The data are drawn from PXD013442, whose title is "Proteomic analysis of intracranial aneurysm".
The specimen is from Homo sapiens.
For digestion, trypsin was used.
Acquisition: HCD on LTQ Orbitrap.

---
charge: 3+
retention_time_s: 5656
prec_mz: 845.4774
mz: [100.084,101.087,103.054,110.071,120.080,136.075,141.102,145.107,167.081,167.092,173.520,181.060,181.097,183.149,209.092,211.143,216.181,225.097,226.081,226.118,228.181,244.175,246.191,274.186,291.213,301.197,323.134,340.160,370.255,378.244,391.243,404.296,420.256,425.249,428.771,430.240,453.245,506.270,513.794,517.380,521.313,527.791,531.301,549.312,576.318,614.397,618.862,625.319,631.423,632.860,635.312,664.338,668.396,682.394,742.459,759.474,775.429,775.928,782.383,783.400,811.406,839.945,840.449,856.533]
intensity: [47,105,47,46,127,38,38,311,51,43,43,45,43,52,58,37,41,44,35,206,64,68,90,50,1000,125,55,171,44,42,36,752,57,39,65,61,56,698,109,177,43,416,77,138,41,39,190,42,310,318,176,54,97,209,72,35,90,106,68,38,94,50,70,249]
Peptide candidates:
* (itraq4)-VFDEFK(itraq4)PLVE(cam)EPQNLIK(itraq4) (0.75)
* (itraq4)-VFDEFK(itraq4)PLVEE(cam)PQNLIK(itraq4) (0.10)
The fragments leave the site open.
Protein match: Albumin (ALB, P02768) | Location: 397-413 | Protein's organism: Homo sapiens | Precursor neutral mass: 2533.410 Da
Peak assignments (best match): [(291.213, "y1"), (404.296, "y2"), (517.380, "y3"), (631.423, "y4"), (759.474, "y5"), (856.533, "y6"), (428.771, "y6^2+"), (244.175, "b1"), (391.243, "b2"), (506.270, "b3"), (635.312, "b4"), (782.383, "b5"), (527.791, "b6^2+"), (576.318, "b7^2+"), (632.860, "b8^2+"), (682.394, "b9^2+"), (775.429, "b10^2+"), (839.945, "b11^2+"), (274.186, "y1-NH3"), (614.397, "y4-NH3"), (742.459, "y5-NH3"), (420.256, "y6-NH3^2+"), (216.181, "a1"), (183.149, "int. PL-CO"), (211.143, "int. PL"), (226.118, "int. PQ"), (340.160, "int. PQN"), (370.255, "int. K(itraq4)P"), (453.245, "int. PQNL"), (531.301, "int. EFK(itraq4)-H2O"), (549.312, "int. EFK(itraq4)"), (625.319, "int. PLVE(cam)E"), (664.338, "int. DEFK(itraq4)"), (120.080, "immonium F"), (145.107, "cleaved tag"), (775.928, "b10^2+ M+1"), (840.449, "b11^2+ M+1")]